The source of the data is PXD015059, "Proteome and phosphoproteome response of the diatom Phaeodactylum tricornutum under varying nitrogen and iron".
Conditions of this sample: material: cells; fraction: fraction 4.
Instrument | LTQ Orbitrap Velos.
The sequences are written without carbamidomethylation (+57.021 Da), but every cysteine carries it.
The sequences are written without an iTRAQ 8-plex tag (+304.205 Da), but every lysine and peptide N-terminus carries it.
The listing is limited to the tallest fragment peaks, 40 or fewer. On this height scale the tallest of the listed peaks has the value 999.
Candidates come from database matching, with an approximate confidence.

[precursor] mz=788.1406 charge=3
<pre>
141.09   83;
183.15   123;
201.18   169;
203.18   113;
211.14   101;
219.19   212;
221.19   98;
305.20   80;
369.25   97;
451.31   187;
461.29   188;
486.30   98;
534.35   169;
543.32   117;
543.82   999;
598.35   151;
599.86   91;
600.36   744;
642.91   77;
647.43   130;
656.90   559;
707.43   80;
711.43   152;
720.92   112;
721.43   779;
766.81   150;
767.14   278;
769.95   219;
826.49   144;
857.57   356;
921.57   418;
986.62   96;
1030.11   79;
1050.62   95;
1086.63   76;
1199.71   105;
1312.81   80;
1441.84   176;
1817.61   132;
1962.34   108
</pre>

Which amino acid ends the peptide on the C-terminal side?
Lysine [K].

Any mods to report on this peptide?
Yes, it carries oxidation on M11.

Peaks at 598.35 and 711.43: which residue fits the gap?
Between the peaks lies a gap of 113.08, matching leucine or isoleucine (L/I), for which the residue mass is 113.08.

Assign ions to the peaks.
int PI-CO at 183.15 | int PI at 211.14 | y1 at 451.31 | y5++ at 461.29 | b3++ at 486.30 | y2-CH4SO at 534.35 | b4++ at 543.82 | y2 at 598.35 | b5++ at 600.36 | y3-CH4SO at 647.43 | b6++ at 656.90 | y3 at 711.43 | b7++ at 721.43 | precursor-CH4SO+++ at 766.81 | precursor-CH4SO+++ isotope at 767.14 | b8++ at 769.95 | b9++ at 826.49 | y5-CH4SO at 857.57 | y5 at 921.57 | y6-CH4SO at 986.62 | y6 at 1050.62 | b4 at 1086.63 | b5 at 1199.71 | b6 at 1312.81 | b7 at 1441.84

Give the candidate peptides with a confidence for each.
KAYDLIEPIIM[+15.9949]K (secure)

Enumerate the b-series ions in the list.
b3, b4, b5, b6, b7, b8 and b9.

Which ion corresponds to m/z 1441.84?
The peak at m/z 1441.84 is b7: the first 7 residues (KAYDLIE), charge 1+.